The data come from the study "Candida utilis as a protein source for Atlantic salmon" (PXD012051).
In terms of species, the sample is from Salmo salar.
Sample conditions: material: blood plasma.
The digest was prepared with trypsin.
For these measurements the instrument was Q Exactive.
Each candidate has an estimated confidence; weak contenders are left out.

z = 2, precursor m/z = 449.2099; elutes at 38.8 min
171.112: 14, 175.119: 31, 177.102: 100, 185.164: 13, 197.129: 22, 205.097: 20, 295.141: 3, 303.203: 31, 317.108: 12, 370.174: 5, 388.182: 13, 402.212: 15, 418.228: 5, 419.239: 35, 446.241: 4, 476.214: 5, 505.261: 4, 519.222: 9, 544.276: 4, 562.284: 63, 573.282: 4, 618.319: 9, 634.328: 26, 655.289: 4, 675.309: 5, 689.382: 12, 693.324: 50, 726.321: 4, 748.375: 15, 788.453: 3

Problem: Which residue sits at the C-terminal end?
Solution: K = lysine.

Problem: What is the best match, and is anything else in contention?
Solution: GFMGSDGVK
Estimated confidence: confident, 99%

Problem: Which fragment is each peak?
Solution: a2 177.102 | b2 205.097 | y3 303.203 | int. GSDG 317.108 | y4 418.228 | y5 505.261 | y6-H2O 544.276 | y6 562.284 | y7-H2O 675.309 | y7 693.324

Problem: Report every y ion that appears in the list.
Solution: y3, y4, y5, y6 and y7.

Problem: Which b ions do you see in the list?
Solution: b2.